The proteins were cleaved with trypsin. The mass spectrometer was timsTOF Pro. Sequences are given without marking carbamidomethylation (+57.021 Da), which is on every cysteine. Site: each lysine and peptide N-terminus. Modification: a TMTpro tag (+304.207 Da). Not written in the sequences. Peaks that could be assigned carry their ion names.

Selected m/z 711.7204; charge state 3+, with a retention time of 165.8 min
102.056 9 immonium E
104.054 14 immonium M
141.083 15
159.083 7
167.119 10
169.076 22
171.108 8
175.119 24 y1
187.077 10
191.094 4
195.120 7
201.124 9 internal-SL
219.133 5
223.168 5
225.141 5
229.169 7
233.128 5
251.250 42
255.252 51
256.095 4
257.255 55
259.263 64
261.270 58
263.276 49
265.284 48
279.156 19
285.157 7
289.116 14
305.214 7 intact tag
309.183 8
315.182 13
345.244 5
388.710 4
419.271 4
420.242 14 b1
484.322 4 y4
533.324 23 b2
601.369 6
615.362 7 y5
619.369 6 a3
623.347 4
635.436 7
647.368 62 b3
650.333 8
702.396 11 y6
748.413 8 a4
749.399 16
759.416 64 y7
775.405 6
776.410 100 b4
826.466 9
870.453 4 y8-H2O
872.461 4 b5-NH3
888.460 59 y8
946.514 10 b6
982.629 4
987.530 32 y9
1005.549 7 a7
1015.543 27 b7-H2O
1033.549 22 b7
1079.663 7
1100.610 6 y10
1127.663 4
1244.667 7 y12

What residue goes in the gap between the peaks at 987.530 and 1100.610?
A difference of 113.080 is observed; it matches leucine or isoleucine (L/I), residue mass 113.084.

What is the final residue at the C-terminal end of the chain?
It is arginine (R).

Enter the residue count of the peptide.
Number of residues: 17.

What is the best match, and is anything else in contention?
DLNELGSLVEGSMVIPR (prob. 0.99)

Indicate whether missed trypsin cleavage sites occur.
None were missed.